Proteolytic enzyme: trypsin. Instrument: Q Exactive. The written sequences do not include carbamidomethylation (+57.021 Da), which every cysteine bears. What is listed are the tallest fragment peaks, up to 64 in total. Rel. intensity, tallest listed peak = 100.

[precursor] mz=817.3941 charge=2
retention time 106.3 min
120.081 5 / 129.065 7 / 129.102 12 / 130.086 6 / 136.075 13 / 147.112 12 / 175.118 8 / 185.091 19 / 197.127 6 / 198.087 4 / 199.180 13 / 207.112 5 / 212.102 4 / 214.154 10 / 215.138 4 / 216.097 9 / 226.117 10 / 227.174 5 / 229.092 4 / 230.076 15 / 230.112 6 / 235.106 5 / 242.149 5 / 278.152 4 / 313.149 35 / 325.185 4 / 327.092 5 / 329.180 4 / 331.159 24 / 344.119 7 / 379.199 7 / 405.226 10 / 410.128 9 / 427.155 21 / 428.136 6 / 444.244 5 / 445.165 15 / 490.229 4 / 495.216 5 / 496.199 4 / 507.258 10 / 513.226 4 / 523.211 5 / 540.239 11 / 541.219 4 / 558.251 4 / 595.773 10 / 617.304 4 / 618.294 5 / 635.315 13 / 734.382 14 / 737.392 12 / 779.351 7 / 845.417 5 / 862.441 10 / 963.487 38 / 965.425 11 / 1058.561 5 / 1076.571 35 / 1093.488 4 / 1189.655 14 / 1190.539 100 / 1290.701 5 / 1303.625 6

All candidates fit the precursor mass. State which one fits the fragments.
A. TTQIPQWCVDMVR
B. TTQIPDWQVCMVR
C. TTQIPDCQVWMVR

A
Totals of matched b and y ions: 10 for A, 8 for B and 8 for C.

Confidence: 99%
Ions assigned: 175.118 (y1); 185.091 (b2-H2O); 313.149 (b3-H2O); 331.159 (b3); 405.226 (y3); 444.244 (b4); 595.773 (y9^2); 779.351 (y6); 965.425 (y7); 1093.488 (y8); 1190.539 (y9); 1303.625 (y10)